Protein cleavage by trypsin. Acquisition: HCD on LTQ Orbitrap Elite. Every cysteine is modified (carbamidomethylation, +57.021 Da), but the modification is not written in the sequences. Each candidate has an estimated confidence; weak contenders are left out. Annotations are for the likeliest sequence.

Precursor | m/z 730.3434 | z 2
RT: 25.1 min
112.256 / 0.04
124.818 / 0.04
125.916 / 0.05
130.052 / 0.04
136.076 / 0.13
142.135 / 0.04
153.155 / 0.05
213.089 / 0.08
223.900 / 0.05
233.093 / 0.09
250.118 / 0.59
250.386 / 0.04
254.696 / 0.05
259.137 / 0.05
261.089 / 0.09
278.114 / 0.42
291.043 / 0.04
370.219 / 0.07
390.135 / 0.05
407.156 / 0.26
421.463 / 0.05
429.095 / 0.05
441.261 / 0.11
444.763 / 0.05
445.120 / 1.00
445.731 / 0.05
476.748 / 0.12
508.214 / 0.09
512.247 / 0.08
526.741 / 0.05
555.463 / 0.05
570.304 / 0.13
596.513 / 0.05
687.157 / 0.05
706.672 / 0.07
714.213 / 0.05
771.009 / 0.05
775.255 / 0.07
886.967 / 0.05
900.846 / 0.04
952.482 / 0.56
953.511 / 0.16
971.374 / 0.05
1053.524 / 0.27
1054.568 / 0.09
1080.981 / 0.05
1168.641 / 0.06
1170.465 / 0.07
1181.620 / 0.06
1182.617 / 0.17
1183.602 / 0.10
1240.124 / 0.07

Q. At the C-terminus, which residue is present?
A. Lysine, symbol K.

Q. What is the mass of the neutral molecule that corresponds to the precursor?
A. Using (m/z − 1.00728) × 2, the mass is 1458.672 Da.

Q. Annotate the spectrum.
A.
ion	m/z
a2+	250.118
y9+	952.482
b2+	278.114
y10+	1053.524
b3+	407.156
immonium Y	136.076
y5+	570.304
y9++	476.748
y4+	441.261
b4+	508.214
b2-NH3+	261.089
PD internal	213.089
y3+	370.219
b3-NH3+	390.135

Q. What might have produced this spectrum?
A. NYETPDAVEASQK(+8.01)
Confidence: confident
Also possible: none in contention

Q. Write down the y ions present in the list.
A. y3, y4, y5, y9 and y10.

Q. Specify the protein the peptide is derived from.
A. Nus factor SuhB (suhB, P0ADG6), residues 22 to 34.

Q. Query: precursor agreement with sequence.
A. A theoretical m/z of 730.3432 puts the error at +0.3 ppm.

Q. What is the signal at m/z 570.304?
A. The ion y5+ gives the peak at m/z 570.304; it corresponds to the last 5 residues (EASQK), charge 1+.